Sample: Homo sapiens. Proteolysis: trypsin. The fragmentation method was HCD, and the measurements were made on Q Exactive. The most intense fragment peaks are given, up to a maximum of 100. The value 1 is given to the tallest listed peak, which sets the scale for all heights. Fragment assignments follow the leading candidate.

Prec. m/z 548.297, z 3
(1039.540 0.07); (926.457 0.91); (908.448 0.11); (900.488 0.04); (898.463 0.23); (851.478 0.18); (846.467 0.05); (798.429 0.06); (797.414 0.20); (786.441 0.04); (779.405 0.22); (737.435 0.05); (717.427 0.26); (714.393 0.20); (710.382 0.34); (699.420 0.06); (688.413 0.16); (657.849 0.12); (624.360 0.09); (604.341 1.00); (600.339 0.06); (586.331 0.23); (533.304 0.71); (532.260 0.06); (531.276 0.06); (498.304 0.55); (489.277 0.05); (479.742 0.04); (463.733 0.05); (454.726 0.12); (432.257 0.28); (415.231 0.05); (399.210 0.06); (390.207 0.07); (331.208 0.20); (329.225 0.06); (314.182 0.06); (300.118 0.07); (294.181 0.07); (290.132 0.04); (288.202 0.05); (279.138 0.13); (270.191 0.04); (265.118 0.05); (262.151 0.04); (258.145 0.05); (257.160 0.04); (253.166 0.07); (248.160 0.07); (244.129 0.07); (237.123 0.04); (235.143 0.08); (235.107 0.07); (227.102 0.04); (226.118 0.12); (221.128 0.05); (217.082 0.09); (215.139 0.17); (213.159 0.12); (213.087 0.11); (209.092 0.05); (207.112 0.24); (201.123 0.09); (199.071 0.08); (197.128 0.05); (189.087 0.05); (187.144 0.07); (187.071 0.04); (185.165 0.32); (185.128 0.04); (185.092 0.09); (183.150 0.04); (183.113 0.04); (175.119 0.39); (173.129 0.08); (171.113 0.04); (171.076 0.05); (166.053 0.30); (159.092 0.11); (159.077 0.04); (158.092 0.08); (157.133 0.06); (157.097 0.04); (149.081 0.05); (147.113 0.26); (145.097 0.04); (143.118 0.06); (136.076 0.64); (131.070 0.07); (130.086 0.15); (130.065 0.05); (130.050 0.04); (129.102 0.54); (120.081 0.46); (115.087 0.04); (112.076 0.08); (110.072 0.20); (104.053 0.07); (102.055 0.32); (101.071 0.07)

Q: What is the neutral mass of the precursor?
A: 1641.869 Da, calculated as (m/z − 1.00728) × 3.

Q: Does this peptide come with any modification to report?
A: None to report.

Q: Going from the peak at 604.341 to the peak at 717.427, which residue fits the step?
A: With a residue mass of 113.084, leucine or isoleucine (L/I) matches the gap of 113.086.

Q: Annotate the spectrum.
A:
ion	m/z
y(1)	175.119
y(3)	331.208
y(4)	432.257
y(5)	533.304
y(6)	604.341
y(7)	717.427
y(8)	846.467
b(2)	270.191
b(4)	498.304
b(6)	710.382
b(7)	797.414
b(7)++	399.210
b(8)	926.457
b(8)++	463.733
b(9)	1039.540
y(1)-NH3	158.092
y(2)-NH3	257.160
y(3)-NH3	314.182
y(4)-NH3	415.231
y(6)-H2O	586.331
y(7)-H2O	699.420
b(2)-NH3	253.166
b(7)-H2O	779.405
b(7)-H2O++	390.207
b(8)-H2O	908.448
b(8)-H2O++	454.726
a(8)	898.463
GV-CO internal	129.102
GV internal	157.097
IA-CO internal	157.133
TG internal	159.077
DP-CO internal	185.092
IA internal	185.128
SE-CO internal	189.087
SE-H2O internal	199.071
DP internal	213.087
SE internal	217.082
TGV internal	258.145
PDS internal	300.118
E immonium	102.055

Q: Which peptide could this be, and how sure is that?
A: {"LRLDPDSEIATTGVR": "near certain, 99%"}

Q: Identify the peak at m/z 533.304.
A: m/z 533.304 represents y(5), namely the last 5 residues (TTGVR), charge 1+.